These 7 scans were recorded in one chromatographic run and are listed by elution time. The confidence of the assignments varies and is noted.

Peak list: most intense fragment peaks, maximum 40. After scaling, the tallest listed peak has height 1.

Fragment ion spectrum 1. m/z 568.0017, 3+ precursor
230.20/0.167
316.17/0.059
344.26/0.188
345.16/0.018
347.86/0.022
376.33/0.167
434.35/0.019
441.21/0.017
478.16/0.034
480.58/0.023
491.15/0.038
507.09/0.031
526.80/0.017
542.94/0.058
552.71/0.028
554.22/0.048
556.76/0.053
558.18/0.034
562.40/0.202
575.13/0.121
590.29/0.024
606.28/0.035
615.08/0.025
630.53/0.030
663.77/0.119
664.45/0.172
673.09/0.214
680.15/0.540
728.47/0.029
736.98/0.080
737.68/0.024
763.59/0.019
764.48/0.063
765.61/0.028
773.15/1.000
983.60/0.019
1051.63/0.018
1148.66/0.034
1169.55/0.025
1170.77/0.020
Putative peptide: not identified

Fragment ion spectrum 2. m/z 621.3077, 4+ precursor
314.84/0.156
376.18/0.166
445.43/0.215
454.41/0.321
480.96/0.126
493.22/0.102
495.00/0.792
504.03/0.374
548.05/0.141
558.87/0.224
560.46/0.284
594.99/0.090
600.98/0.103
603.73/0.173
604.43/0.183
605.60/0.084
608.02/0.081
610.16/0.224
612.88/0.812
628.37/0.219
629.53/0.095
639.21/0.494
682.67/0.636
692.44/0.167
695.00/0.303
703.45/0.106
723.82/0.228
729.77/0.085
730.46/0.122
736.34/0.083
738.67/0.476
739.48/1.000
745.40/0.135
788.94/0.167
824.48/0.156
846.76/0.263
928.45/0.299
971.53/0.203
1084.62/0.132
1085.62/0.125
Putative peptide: no reliable match

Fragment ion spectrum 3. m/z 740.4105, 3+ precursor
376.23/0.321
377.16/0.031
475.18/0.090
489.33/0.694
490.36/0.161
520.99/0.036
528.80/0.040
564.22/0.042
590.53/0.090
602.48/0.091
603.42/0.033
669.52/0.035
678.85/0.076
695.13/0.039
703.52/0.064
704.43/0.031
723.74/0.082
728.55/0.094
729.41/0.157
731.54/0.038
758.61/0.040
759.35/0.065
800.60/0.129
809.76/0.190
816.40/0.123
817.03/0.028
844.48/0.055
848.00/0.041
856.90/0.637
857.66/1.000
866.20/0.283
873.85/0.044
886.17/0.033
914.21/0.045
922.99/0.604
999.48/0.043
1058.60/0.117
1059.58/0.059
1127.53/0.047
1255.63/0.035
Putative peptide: (+229.16)-DDIGDVTITNDGATILK(+229.16)
Probability correct: 90%
Cleavages seen: 7 of 16; Protein: T-complex protein 1 subunit alpha (TCP1, P17987); Position in protein: 47-63
Assigned peaks:
376.23/0.321 "y1"
377.16/0.031 "y1 M+1"
475.18/0.090 "unknown"
489.33/0.694 "y2"
490.36/0.161 "y2 M+1"
520.99/0.036 "b8-H2O²⁺"
528.80/0.040 "unknown"
564.22/0.042 "unknown"
590.53/0.090 "unknown"
602.48/0.091 "y3"
603.42/0.033 "y3 M+1"
669.52/0.035 "unknown"
678.85/0.076 "unknown"
695.13/0.039 "unknown"
703.52/0.064 "y4"
704.43/0.031 "y4 M+1"
723.74/0.082 "b12²⁺"
728.55/0.094 "unknown"
729.41/0.157 "y12-NH3²⁺ or y12-H2O²⁺"
731.54/0.038 "unknown"
758.61/0.040 "unknown"
759.35/0.065 "unknown"
800.60/0.129 "b14-H2O²⁺"
809.76/0.190 "b14²⁺"
816.40/0.123 "a6"
817.03/0.028 "unknown"
844.48/0.055 "b6"
848.00/0.041 "unknown"
856.90/0.637 "b15-H2O²⁺"
857.66/1.000 "unknown"
866.20/0.283 "b15²⁺"
873.85/0.044 "unknown"
886.17/0.033 "unknown"
914.21/0.045 "unknown"
922.99/0.604 "unknown"
999.48/0.043 "unknown"
1058.60/0.117 "b8"
1059.58/0.059 "b8 M+1"
1127.53/0.047 "unknown"
1255.63/0.035 "b10-H2O"

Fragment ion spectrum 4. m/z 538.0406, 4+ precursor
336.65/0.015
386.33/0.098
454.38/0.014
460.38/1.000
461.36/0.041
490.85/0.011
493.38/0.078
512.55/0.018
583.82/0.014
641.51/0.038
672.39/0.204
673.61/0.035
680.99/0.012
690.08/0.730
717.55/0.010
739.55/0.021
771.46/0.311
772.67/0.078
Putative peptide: (+229.16)-VDVEVPDVSLEGPEGK(+229.16), carrying a sodium ion in place of a proton (+21.982 Da) at an undetermined site
Probability correct: 40%
Competing matches: none of these 60%
Assigned peaks:
336.65/0.015 "unknown"
386.33/0.098 "b5²⁺"
454.38/0.014 "unknown"
460.38/1.000 "unknown"
461.36/0.041 "unknown"
490.85/0.011 "unknown"
493.38/0.078 "unknown"
512.55/0.018 "unknown"
583.82/0.014 "unknown"
641.51/0.038 "unknown"
672.39/0.204 "b4"
673.61/0.035 "unknown"
680.99/0.012 "unknown"
690.08/0.730 "y11²⁺"
717.55/0.010 "unknown"
739.55/0.021 "y12²⁺"
771.46/0.311 "b5"
772.67/0.078 "unknown"

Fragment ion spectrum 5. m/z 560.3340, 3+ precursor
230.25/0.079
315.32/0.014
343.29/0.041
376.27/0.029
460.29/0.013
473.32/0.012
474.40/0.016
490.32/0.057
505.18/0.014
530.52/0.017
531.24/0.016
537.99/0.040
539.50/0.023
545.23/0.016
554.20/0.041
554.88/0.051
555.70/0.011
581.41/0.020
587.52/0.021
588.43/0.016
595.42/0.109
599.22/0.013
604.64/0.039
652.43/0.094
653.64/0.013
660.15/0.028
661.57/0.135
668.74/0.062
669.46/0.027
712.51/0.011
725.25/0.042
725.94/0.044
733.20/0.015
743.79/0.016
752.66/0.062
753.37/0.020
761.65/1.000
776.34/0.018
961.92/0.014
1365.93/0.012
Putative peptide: (+229.16)-LQQIAAALENK(+229.16) + a sodium ion in place of a proton (+21.982 Da) (site open)
Probability correct: 90%
Protein: Plexin-B2 (PLXNB2, O15031); Position in protein: 1824-1834
Assigned peaks:
230.25/0.079 "unknown"
315.32/0.014 "unknown"
343.29/0.041 "b1"
376.27/0.029 "y1"
460.29/0.013 "unknown"
473.32/0.012 "unknown"
474.40/0.016 "unknown"
490.32/0.057 "y2"
505.18/0.014 "unknown"
530.52/0.017 "unknown"
531.24/0.016 "unknown"
537.99/0.040 "unknown"
539.50/0.023 "unknown"
545.23/0.016 "unknown"
554.20/0.041 "unknown"
554.88/0.051 "unknown"
555.70/0.011 "unknown"
581.41/0.020 "unknown"
587.52/0.021 "unknown"
588.43/0.016 "unknown"
595.42/0.109 "b9²⁺"
599.22/0.013 "unknown"
604.64/0.039 "unknown"
652.43/0.094 "b10²⁺"
653.64/0.013 "unknown"
660.15/0.028 "unknown"
661.57/0.135 "unknown"
668.74/0.062 "y10²⁺"
669.46/0.027 "unknown"
712.51/0.011 "unknown"
725.25/0.042 "unknown"
725.94/0.044 "unknown"
733.20/0.015 "unknown"
743.79/0.016 "unknown"
752.66/0.062 "unknown"
753.37/0.020 "unknown"
761.65/1.000 "unknown"
776.34/0.018 "unknown"
961.92/0.014 "unknown"
1365.93/0.012 "unknown"

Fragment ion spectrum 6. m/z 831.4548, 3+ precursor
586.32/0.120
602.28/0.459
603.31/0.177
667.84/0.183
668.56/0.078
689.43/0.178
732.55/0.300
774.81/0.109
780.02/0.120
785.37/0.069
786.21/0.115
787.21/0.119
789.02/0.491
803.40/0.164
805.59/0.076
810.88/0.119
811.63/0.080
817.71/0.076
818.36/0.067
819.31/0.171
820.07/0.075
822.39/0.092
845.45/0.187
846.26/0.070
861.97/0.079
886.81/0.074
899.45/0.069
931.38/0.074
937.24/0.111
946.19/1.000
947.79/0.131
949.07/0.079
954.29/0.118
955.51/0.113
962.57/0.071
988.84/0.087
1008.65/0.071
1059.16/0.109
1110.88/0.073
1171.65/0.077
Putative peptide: (+229.16)-ALNFSVFYYEILNSPEK(+229.16)
Probability correct: 90%
Cleavages seen: 9 of 16
Assigned peaks:
586.32/0.120 "b8²⁺"
602.28/0.459 "y3"
603.31/0.177 "y3 M+1"
667.84/0.183 "b9²⁺"
668.56/0.078 "unknown"
689.43/0.178 "y4"
732.55/0.300 "b10²⁺"
774.81/0.109 "unknown"
780.02/0.120 "b11-H2O²⁺"
785.37/0.069 "y5-H2O"
786.21/0.115 "unknown"
787.21/0.119 "unknown"
789.02/0.491 "b11²⁺"
803.40/0.164 "y5"
805.59/0.076 "unknown"
810.88/0.119 "unknown"
811.63/0.080 "unknown"
817.71/0.076 "unknown"
818.36/0.067 "unknown"
819.31/0.171 "unknown"
820.07/0.075 "unknown"
822.39/0.092 "unknown"
845.45/0.187 "b12²⁺"
846.26/0.070 "unknown"
861.97/0.079 "unknown"
886.81/0.074 "unknown"
899.45/0.069 "y6-NH3"
931.38/0.074 "unknown"
937.24/0.111 "b14-H2O²⁺"
946.19/1.000 "b14²⁺"
947.79/0.131 "unknown"
949.07/0.079 "unknown"
954.29/0.118 "unknown"
955.51/0.113 "unknown"
962.57/0.071 "unknown"
988.84/0.087 "unknown"
1008.65/0.071 "b7"
1059.16/0.109 "b16²⁺"
1110.88/0.073 "unknown"
1171.65/0.077 "b8"

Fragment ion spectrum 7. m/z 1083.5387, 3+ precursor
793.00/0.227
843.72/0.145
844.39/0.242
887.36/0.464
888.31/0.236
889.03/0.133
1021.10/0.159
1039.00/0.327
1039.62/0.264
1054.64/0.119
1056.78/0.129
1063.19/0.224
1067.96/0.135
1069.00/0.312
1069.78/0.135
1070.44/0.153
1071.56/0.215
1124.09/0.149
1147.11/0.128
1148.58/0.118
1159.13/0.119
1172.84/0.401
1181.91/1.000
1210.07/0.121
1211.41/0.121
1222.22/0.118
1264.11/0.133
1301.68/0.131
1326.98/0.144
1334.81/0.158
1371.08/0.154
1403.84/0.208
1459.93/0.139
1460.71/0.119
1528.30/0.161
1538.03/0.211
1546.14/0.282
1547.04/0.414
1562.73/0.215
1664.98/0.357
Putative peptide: (+229.16)-TLSSSTQASIEIDSLYEGIDFYTSITR, carrying a sodium ion in place of a proton (+21.982 Da) at an undetermined site
Probability correct: 40%
Competing matches: none of these 60%
Assigned peaks:
793.00/0.227 "b13²⁺"
843.72/0.145 "unknown"
844.39/0.242 "unknown"
887.36/0.464 "y7"
888.31/0.236 "y7 M+1"
889.03/0.133 "unknown"
1021.10/0.159 "unknown"
1039.00/0.327 "b17²⁺"
1039.62/0.264 "unknown"
1054.64/0.119 "unknown"
1056.78/0.129 "unknown"
1063.19/0.224 "unknown"
1067.96/0.135 "b18²⁺"
1069.00/0.312 "unknown"
1069.78/0.135 "unknown"
1070.44/0.153 "unknown"
1071.56/0.215 "unknown"
1124.09/0.149 "b19²⁺"
1147.11/0.128 "unknown"
1148.58/0.118 "unknown"
1159.13/0.119 "unknown"
1172.84/0.401 "y10"
1181.91/1.000 "b20²⁺"
1210.07/0.121 "unknown"
1211.41/0.121 "unknown"
1222.22/0.118 "y21²⁺"
1264.11/0.133 "unknown"
1301.68/0.131 "y11"
1326.98/0.144 "unknown"
1334.81/0.158 "b11"
1371.08/0.154 "unknown"
1403.84/0.208 "unknown"
1459.93/0.139 "y26²⁺"
1460.71/0.119 "unknown"
1528.30/0.161 "unknown"
1538.03/0.211 "b26²⁺"
1546.14/0.282 "unknown"
1547.04/0.414 "unknown"
1562.73/0.215 "unknown"
1664.98/0.357 "y14"

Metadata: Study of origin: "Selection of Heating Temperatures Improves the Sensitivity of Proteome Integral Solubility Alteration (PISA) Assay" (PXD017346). The sample comes from Homo sapiens. Experimental condition: material: cell line lysate. Proteolytic enzyme: trypsin. Note that the data were acquired on Orbitrap Fusion with CID fragmentation. The fragment scans are low resolution (about ±0.5 m/z).